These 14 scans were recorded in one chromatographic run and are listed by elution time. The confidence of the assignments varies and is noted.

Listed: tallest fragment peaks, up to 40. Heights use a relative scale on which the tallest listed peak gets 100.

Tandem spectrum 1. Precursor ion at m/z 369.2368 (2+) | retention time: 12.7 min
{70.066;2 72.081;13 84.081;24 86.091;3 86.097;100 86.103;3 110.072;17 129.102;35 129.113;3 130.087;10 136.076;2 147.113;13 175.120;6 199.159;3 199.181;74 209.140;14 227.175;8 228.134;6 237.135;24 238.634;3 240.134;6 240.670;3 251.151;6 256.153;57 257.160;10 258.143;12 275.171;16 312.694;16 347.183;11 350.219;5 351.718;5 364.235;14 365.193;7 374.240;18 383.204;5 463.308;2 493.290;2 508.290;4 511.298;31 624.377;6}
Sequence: IIHAGVK
Probability correct: 0.25
Next best: other, 0.75
Assignments: imm(L/I) at 86.097, a2 at 199.181, y5(2+) at 256.153, y1-H2O at 129.102, y5 at 511.298, imm(K-NH3) at 84.081, y4 at 374.240, imm(H) at 110.072, y6(2+) at 312.694, b3 at 364.235, y1 at 147.113, imm(V) at 72.081, y1-NH3 at 130.087, b2 at 227.175, int HAGV at 365.193, y6 at 624.377, int AGV at 228.134, int IH at 251.151

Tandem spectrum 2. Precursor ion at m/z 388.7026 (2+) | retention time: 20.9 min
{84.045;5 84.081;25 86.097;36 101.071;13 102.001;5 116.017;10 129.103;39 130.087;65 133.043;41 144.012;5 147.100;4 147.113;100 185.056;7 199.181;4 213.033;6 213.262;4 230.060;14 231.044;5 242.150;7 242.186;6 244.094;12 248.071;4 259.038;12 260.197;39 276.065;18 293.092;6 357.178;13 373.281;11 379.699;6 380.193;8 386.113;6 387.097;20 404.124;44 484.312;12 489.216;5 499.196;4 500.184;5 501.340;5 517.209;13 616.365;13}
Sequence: unassigned

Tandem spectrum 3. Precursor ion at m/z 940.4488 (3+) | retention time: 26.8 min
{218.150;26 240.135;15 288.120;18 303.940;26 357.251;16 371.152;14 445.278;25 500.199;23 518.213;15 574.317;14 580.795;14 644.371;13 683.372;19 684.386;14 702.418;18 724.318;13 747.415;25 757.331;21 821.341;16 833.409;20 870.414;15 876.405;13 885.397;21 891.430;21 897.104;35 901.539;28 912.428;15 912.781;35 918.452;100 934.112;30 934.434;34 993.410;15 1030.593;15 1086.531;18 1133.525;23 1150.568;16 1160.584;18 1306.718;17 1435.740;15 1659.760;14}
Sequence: no reliable match

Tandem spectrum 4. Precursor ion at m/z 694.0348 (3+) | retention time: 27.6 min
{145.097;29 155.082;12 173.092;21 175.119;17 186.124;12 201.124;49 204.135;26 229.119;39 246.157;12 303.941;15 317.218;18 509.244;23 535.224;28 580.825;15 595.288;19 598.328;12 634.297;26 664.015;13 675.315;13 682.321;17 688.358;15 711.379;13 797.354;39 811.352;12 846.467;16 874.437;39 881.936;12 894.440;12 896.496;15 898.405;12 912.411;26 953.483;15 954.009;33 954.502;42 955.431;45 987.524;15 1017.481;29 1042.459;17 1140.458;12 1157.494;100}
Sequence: unassigned

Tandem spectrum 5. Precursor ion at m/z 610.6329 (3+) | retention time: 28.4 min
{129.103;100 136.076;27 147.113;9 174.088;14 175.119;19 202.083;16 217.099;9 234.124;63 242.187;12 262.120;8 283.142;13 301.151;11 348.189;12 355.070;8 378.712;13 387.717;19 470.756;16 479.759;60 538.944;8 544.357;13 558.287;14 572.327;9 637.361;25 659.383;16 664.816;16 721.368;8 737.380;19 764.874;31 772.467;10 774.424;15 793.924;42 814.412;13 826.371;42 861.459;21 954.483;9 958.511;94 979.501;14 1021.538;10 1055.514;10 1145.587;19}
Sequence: no reliable match

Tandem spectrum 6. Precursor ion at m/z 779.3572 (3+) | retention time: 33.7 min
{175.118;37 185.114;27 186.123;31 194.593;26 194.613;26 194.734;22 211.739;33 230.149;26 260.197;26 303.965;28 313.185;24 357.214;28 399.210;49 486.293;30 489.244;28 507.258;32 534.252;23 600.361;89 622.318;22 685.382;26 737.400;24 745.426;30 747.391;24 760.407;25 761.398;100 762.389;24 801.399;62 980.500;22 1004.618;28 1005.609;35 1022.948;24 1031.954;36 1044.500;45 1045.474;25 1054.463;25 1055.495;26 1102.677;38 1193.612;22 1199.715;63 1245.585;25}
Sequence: no confident match
Some peaks fit a peptide that may have been co-isolated: LAQSNGWGVM[Oxidation]VSHR [z=2] - y1 at 175.118, b3 at 313.185, y3 at 399.210, y7 at 801.399, y9 at 1044.500, y11 at 1245.585

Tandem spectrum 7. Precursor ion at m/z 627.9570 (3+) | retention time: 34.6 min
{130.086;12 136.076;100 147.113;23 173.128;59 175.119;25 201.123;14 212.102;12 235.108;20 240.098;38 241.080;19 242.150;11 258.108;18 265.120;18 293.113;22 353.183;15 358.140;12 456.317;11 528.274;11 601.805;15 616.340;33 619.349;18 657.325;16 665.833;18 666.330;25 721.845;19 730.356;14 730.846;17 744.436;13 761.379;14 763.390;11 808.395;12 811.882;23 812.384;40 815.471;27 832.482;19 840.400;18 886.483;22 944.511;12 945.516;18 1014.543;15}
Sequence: none found

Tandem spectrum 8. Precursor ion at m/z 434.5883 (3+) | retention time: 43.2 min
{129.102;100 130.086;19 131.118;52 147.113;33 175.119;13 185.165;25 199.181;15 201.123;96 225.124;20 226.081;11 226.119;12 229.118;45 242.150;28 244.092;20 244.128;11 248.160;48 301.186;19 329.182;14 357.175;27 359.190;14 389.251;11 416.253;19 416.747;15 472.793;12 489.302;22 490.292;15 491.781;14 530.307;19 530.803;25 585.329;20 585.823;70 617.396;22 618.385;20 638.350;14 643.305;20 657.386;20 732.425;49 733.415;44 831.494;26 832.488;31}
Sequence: LQDLVDKLQTK at M+1
Probability correct: 0.90
Modifications: none; Explained intensity: 68%
Assignments: y1-H2O at 129.102, int DL-CO at 201.123, y10-NH3(2+) at 585.823, y6 at 732.425, y2 at 248.160, int DL at 229.118, y1 at 147.113, b2 at 242.150, b3 at 357.175, y7 at 831.494, y9(2+) M+1 at 530.803, y4 at 489.302, y5 at 617.396, y10-H2O(2+) at 585.329, b2-NH3 at 225.124, int QD at 244.092, y7(2+) at 416.253, y1-NH3 at 130.086, y9(2+) at 530.307, a3 at 329.182, y3-NH3 at 359.190, y8(2+) at 472.793, int DK at 244.128

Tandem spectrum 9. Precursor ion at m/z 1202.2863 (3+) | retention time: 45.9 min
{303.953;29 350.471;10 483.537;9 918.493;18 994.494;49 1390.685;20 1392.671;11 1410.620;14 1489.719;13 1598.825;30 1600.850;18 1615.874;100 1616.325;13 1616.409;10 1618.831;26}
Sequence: no peptide assigned

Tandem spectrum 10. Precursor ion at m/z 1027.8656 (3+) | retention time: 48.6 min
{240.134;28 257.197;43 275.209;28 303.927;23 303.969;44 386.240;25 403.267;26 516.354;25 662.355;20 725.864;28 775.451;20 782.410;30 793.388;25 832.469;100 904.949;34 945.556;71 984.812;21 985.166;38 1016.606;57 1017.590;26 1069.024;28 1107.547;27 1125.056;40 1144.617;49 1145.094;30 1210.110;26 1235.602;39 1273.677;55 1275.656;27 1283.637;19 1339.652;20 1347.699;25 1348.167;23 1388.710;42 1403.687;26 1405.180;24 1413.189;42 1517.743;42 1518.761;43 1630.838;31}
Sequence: unidentified

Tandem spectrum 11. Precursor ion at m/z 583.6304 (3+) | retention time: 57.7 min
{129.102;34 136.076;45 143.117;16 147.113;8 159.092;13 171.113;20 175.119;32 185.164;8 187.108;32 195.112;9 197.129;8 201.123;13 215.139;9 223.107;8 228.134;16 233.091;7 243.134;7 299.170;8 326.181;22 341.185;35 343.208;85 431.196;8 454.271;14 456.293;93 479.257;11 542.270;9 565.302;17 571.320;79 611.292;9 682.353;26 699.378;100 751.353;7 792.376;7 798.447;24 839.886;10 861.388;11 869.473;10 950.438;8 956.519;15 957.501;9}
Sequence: no reliable match

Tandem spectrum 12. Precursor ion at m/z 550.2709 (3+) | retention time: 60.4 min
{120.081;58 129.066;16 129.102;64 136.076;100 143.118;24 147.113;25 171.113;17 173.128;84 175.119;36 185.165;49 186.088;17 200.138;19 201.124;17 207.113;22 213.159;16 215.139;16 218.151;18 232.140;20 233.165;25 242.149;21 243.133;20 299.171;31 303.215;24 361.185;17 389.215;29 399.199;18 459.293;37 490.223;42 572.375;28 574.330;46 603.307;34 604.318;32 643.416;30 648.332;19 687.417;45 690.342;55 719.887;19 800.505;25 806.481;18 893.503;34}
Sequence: FIQVPENMSIEEGR
Probability correct: 0.99
Modifications: none; Error: -1.1 ppm; Explained intensity: 25%; Protein: Myotilin (Myot, Q9JIF9)
Assignments: imm(F) at 120.081, y6 at 690.342, y4 at 490.223, y1 at 175.119, y5 at 603.307, b3 at 389.215, a2 at 233.165, y2 at 232.140, y3 at 361.185
Probable co-eluting peptide: GQNVQQVSYAIGALAK [z=3] - y1 at 147.113, b2 at 186.088, y2 at 218.151, b4 at 399.199, y5 at 459.293, y6 at 572.375, y7 at 643.416, y8 at 806.481, y9 at 893.503

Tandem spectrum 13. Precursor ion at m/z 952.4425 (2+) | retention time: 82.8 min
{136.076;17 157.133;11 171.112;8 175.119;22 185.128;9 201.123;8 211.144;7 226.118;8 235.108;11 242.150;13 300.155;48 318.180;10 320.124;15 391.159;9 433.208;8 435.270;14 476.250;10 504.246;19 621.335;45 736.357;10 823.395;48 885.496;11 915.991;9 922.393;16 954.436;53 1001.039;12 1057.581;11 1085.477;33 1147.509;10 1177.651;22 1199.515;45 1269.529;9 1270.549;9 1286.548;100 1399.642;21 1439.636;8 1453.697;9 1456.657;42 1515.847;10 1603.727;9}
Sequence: unidentified

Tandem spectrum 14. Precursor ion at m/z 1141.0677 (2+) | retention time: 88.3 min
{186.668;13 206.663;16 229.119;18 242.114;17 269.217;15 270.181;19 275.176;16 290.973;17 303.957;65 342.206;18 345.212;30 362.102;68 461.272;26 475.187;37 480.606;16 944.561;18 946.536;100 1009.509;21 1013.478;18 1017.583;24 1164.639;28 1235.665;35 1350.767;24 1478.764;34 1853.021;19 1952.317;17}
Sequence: no peptide assigned

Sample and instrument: This one is from Mus musculus. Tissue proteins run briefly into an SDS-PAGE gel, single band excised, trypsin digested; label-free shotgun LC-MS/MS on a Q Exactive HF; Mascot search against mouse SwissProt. The proteins were cleaved with trypsin. Precursors were fragmented using HCD; instrument: Q Exactive HF.